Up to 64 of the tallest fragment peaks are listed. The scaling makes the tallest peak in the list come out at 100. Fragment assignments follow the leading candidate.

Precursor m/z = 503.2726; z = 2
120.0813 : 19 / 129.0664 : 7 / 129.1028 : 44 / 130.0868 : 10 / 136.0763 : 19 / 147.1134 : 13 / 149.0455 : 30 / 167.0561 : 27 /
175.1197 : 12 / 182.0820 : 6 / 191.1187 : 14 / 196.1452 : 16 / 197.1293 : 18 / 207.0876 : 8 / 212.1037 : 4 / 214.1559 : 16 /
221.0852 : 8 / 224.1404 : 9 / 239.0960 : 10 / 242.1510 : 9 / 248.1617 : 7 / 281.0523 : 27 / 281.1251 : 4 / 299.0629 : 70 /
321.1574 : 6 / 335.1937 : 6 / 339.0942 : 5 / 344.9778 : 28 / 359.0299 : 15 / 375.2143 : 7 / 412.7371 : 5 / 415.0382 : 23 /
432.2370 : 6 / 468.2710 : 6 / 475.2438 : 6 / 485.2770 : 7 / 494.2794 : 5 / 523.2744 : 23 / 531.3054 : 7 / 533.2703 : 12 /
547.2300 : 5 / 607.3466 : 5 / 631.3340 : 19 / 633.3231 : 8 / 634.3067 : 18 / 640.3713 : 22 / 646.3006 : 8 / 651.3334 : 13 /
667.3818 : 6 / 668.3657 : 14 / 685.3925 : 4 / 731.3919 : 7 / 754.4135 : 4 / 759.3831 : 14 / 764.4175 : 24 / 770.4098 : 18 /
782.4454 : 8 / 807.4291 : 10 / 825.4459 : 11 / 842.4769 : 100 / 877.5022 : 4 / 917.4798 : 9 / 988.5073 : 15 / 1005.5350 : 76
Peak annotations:
120.0813 → imm. F
136.0763 → imm. Y
182.0820 → y1
191.1187 → a2
321.1574 → y2-17
375.2143 → b3
412.7371 → b7^2+
432.2370 → b4
475.2438 → y3
531.3054 → b5
631.3340 → y5
640.3713 → a6
651.3334 → b6-17
668.3657 → b6
770.4098 → y6-17
917.4798 → y7-17
1005.5350 → prec
Top hit: AFRGVHRY, probability 99%
Precursor error: +0.2 ppm; Explained intensity: 27%; Cleavages seen: 5 of 7; Protein match: Chloride intracellular channel protein 1 (CLIC1, O00299); Neutral mass: 1004.531 Da

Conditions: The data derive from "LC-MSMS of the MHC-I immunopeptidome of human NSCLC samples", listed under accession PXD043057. Derived from Homo sapiens. Recorded for this sample: material: lung tumor tissue; clinical group: non-small cell lung carcinoma; extract: MHC class I immunoprecipitation (W6/32), eluted peptides. Proteolytic digestion was not part of the sample preparation. Which instrument? orbitrap.